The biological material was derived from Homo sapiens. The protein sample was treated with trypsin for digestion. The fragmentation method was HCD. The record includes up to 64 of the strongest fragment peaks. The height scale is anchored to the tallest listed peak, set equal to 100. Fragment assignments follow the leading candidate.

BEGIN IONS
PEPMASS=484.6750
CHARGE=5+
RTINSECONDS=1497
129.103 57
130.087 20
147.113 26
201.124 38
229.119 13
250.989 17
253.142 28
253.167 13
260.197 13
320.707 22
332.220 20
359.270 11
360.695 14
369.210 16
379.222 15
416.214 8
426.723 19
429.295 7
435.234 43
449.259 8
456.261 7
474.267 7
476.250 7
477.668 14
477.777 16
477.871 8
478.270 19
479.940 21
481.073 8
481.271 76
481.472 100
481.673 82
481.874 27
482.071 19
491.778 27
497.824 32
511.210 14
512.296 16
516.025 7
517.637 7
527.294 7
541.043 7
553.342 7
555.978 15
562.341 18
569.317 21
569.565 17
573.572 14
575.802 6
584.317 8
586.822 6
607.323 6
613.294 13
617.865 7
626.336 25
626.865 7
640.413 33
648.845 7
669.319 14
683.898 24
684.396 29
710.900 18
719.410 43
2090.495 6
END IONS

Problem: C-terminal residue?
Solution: It is lysine (K).

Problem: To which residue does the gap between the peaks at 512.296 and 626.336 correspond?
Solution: Subtraction gives 114.040, which matches the residue mass of asparagine (N) (114.043).

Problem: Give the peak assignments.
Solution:
* 147.113 = y1
* 260.197 = y2
* 359.270 = y3
* 429.295 = y7(2+)
* 497.824 = y8(2+)
* 332.220 = y8(3+)
* 562.341 = y9(2+)
* 626.865 = y10(2+)
* 683.898 = y11(2+)
* 456.261 = y11(3+)
* 719.410 = y12(2+)
* 479.940 = y12(3+)
* 517.637 = y13(3+)
* 555.978 = y14(3+)
* 512.296 = b4
* 626.336 = b5
* 435.234 = b7(2+)
* 491.778 = b8(2+)
* 527.294 = b9(2+)
* 584.317 = b10(2+)
* 648.845 = b11(2+)
* 129.103 = y1-18
* 130.087 = y1-17
* 553.342 = y9-18(2+)
* 617.865 = y10-18(2+)
* 710.900 = y12-17(2+)
* 253.167 = b2-17
* 369.210 = b6-17(2+)
* 426.723 = b7-17(2+)
* 575.802 = b10-17(2+)
* 481.073 = parent-18(5+)
* 481.271 = parent-17(5+)
* 201.124 = int(DI-28)
* 229.119 = int(DI)
* 481.472 = parent-17(5+)+i
* 481.673 = parent-17(5+)+2i
* 481.874 = parent-17(5+)+3i
* 684.396 = y11(2+)+i

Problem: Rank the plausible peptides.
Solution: {"LRQNNKDIANEEHKKIEVLK": 0.99}

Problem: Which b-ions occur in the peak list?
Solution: b4, b5, b7, b8, b9, b10 and b11.